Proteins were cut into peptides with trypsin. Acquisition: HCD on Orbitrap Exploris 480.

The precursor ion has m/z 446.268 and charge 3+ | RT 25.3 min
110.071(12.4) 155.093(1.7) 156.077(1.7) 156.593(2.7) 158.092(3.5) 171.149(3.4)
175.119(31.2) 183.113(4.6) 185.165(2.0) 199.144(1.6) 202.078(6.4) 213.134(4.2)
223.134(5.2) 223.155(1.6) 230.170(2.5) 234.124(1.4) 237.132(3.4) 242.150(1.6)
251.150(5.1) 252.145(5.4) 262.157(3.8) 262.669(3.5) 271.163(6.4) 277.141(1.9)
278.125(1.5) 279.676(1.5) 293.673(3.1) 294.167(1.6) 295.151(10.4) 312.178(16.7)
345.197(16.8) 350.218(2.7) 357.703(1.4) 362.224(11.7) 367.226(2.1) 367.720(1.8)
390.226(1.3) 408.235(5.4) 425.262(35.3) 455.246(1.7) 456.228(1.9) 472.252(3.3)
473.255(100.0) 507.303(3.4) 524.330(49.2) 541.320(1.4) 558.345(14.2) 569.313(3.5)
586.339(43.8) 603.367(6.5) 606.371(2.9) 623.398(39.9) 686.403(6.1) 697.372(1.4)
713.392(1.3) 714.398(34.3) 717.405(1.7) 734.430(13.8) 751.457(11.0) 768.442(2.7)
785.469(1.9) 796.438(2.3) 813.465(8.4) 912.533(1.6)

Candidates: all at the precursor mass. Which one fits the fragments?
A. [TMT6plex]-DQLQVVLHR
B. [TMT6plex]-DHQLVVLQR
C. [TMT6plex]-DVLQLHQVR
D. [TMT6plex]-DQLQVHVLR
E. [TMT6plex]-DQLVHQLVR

The peptide is [TMT6plex]-DQLQVVLHR (A). b and y ions matched in the spectrum: 15 for A, 2 for B, 2 for C, 10 for D and 5 for E.

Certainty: 99%
Interpreted peaks: 110.071 = imm H | 156.593 = y2^2+ | 158.092 = y1-17 | 171.149 = internal VV-28 | 175.119 = y1 | 199.144 = internal VV | 213.134 = y3^2+ | 223.155 = internal LH-28 | 230.170 = intact tag | 242.150 = internal QL | 251.150 = internal LH | 262.669 = y4^2+ | 294.167 = y2-18 | 295.151 = y2-17 | 312.178 = y2 | 345.197 = b1 | 350.218 = internal VLH | 367.720 = y6-17^2+ | 408.235 = y3-17 | 425.262 = y3 | 455.246 = b2-18 | 456.228 = b2-17 | 473.255 = b2 | 507.303 = y4-17 | 524.330 = y4 | 558.345 = a3 | 569.313 = b3-17 | 586.339 = b3 | 606.371 = y5-17 | 623.398 = y5 | 686.403 = a4 | 697.372 = b4-17 | 714.398 = b4 | 734.430 = y6-17 | 751.457 = y6 | 785.469 = a5 | 796.438 = b5-17 | 813.465 = b5 | 912.533 = b6